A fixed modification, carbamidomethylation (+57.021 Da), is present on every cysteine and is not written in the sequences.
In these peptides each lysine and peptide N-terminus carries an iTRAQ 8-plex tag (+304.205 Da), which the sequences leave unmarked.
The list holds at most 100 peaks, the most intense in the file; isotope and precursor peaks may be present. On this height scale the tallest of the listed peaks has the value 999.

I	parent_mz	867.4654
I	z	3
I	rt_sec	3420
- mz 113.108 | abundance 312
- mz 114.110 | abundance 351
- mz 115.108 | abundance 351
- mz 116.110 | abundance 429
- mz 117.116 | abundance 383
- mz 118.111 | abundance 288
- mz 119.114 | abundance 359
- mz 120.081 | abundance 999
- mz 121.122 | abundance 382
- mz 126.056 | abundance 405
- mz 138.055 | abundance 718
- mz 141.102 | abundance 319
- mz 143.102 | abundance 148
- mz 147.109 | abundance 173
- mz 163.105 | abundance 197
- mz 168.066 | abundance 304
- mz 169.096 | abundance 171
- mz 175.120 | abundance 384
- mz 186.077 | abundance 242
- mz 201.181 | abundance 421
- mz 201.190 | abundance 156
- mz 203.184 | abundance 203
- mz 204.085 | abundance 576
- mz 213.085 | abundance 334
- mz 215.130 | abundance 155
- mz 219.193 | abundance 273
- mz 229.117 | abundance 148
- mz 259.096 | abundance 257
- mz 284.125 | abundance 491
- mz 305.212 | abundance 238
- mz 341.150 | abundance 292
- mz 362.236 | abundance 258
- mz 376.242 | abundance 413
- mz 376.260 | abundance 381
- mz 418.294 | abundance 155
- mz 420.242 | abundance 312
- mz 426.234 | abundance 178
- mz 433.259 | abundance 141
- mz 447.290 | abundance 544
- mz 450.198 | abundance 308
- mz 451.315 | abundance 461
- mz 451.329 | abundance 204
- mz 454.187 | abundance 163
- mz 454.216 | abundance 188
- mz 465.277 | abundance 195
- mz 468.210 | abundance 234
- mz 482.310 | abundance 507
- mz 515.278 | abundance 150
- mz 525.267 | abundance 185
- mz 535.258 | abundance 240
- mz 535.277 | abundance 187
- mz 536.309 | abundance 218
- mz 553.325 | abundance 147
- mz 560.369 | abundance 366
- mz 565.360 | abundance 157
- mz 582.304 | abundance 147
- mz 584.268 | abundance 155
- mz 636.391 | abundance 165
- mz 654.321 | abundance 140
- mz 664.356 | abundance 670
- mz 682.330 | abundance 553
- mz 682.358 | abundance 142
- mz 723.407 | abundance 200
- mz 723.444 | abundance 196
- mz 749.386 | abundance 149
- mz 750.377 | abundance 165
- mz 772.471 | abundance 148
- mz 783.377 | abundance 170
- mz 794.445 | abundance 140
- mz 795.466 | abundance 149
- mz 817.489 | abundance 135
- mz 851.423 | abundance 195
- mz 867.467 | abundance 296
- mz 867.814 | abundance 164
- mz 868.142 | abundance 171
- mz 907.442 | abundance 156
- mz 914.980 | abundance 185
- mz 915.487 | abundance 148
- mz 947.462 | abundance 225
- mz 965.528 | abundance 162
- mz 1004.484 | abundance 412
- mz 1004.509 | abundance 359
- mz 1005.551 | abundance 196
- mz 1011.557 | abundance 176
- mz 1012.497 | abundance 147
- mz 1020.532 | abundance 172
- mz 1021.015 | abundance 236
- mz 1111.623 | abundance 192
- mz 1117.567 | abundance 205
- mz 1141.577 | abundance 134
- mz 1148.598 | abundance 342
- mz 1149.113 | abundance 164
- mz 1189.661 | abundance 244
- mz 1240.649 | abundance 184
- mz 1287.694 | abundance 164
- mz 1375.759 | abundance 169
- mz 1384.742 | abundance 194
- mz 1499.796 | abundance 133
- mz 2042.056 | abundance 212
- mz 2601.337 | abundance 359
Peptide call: AALPDLTDDLLEEMMRPPLR
Confidence: fairly confident
Chemical formula: C106[13C]7H190N29[15N]O35S2
Share of listed intensity explained: 27%
Bonds covered: 8 of 19
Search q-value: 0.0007
Taxon: Arachis hypogaea
Observed mass: 2599.374 Da
Stretches of unproven order: A1-A2, P4-D5, L6-D8, L10-E12, E13-R16, P17-L19
Peak annotations: b2+ 447.290, y4+ 482.310, reporter 116.110, y1+ 175.120, reporter 117.116, reporter 121.122, b3+ 560.369, reporter 119.114, reporter 114.110, reporter 115.108, b18-NH3++ 1148.598, reporter 113.108, parent+++ 867.467, reporter 118.111, y17++ 1021.015, y4-NH3+ 465.277, y11+ 1384.742, y15++ 914.980, y12++ 750.377, y8++ 515.278, y15++ M+1 915.487, y8-NH3+ 1012.497, y9-NH3+ 1141.577, y12+ 1499.796

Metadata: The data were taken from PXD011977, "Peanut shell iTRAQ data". The sample originates from Arachis hypogaea. The sample: run type: fraction series; material: shell; extract: high-pH reversed-phase peptide fraction; itraq channels: mixed treatment conditions. Digestion protease: trypsin. The mass spectrometer used for acquisition was TripleTOF 5600.